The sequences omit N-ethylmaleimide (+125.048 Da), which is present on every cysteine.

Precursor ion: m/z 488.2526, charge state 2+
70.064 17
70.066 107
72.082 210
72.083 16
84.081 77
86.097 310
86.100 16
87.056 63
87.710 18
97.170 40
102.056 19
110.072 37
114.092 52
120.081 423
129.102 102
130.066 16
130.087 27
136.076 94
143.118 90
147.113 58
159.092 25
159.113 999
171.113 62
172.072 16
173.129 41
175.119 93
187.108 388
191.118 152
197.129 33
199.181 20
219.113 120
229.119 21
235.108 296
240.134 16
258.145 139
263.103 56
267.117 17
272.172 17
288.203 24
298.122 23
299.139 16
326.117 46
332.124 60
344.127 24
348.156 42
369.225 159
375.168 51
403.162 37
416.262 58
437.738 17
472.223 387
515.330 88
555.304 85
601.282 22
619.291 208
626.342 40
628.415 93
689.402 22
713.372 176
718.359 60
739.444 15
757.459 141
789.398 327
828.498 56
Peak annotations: 147.113 -> y1 | 375.168 -> y2 | 472.223 -> y3 | 619.291 -> y4 | 718.359 -> y5 | 789.398 -> y6 | 187.108 -> b2 | 258.145 -> b3 | 129.102 -> y1-H2O | 130.087 -> y1-NH3 | 601.282 -> y4-H2O | 240.134 -> b3-H2O | 159.113 -> a2 | 143.118 -> internal VA-CO | 171.113 -> internal VA | 298.122 -> internal PC-CO | 326.117 -> internal PC | 70.066 -> imm. P | 72.082 -> imm. V | 84.081 -> imm. K-NH3 | 120.081 -> imm. F
Suggested sequence: SVAVFPCK 99%
PTMs: only the fixed ones
Theoretical neutral mass: 974.4895 Da
Precursor mass error: +1.1 ppm
Share of listed intensity explained: 58%
Order not shown by the fragments: S1-V2

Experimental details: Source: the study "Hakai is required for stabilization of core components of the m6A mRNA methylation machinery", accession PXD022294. Source species: Drosophila melanogaster. Experimental condition: strain: S2R+; material: cells; genotype: control knockdown (lacZ dsRNA). Proteolysis: trypsin. Instrument used: Q Exactive Plus. Fragmentation used: HCD.